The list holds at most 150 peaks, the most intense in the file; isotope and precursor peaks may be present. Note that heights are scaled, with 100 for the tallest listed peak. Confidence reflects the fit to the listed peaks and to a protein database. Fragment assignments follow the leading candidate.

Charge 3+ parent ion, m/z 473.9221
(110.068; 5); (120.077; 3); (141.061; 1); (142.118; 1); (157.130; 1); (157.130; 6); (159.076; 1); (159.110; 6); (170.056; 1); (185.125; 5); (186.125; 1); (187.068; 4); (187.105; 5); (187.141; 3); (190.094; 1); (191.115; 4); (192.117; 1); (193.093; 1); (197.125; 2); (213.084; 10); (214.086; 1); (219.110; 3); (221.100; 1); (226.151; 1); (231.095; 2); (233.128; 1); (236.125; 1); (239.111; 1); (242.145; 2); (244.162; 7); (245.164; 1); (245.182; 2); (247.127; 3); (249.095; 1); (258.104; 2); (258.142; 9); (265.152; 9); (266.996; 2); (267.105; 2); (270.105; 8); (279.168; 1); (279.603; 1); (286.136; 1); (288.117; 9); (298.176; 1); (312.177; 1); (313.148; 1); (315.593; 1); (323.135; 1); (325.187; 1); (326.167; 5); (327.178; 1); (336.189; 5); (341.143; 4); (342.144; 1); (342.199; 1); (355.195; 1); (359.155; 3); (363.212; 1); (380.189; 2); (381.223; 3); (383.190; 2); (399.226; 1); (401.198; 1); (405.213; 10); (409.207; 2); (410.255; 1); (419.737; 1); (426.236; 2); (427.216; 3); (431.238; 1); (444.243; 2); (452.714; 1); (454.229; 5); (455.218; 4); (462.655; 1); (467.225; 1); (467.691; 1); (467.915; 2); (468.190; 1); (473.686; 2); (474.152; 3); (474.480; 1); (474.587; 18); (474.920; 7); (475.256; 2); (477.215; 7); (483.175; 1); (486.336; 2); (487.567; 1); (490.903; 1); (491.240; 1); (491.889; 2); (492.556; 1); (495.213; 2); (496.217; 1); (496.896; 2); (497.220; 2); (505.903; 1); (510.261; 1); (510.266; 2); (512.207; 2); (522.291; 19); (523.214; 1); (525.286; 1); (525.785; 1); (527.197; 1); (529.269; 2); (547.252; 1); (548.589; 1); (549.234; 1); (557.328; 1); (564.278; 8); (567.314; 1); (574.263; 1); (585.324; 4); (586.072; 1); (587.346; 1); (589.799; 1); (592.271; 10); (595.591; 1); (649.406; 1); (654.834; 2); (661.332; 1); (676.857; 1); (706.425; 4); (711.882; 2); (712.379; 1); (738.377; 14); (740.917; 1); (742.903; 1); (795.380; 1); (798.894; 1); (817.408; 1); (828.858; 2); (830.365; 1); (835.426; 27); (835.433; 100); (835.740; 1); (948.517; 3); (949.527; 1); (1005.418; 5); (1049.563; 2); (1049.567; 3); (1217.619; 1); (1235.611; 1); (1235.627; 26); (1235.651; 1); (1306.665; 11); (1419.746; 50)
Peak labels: 244.162 y2 +PK; 381.223 y3 +H; 191.115 y3^2; 510.266 y4 +E; 312.177 y5^2 +L; 738.377 y6 +D; 835.433 y7 +P; 948.517 y8 +L; 1049.563 y9 +T; 525.286 y9^2; 589.799 y10^2 +E; 1235.627 y11 +G; 1306.665 y12 +A; 185.125 b2 +LA; 242.145 b3 +G; 585.324 b6 +ETL; 363.212 y3-18; 247.127 y4-17^2; 817.408 y7-18; 409.207 y7-18^2; 1217.619 y11-18; 454.229 b5-18; 567.314 b6-18; 557.328 a6; 467.915 prec-18^3; 1419.746 prec; 288.117 int GET; 359.155 int AGET; 427.216 int TLPD; 592.271 int PDLEH; 245.164 y2 iso1; 525.785 y9^2 iso1; 949.527 y8 iso1
Interpretation: LAGETLPDLEHPK - 99%
Mods: none; Calculated monoisotopic mass: 1418.7405 Da; Error: +2.8 ppm; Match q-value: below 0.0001; Precursor neutral mass: 1418.744 Da; Residues the ladder does not order: P12-K13

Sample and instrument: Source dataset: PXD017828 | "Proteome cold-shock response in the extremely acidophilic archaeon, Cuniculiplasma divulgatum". Sampled organism(s): Cuniculiplasma divulgatum. Cells bead-beaten in ammonium bicarbonate with protease inhibitors; RapiGest denaturation, DTT/iodoacetamide, overnight trypsin digestion; glycophosphorylase B standard spiked; nanoACQUITY UPLC with SYNAPT G2-Si label-free quantification. Sample details: strain: S5 (JCM 30642T); material: cells; medium: modified DSMZ medium 88. Protease for the digest: trypsin.